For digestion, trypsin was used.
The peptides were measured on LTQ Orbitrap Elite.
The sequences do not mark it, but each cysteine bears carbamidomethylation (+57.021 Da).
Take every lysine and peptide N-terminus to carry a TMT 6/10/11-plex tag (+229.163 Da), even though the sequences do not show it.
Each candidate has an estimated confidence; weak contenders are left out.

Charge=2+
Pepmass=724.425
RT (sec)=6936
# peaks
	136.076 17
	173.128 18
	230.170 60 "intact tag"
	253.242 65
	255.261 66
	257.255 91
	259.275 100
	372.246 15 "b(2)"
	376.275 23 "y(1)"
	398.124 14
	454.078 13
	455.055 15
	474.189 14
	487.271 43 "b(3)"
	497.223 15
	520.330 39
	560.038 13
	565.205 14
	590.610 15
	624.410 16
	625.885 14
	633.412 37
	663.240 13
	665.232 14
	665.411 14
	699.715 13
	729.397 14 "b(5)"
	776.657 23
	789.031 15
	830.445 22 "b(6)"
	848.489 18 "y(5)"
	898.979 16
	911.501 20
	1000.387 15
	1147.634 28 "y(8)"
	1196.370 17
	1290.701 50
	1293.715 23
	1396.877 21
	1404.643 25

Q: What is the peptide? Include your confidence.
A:
* AADLETELK (near certain)

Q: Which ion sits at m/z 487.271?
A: The peak at m/z 487.271 comes from b(3), that is, the first 3 residues (AAD), charge 1+.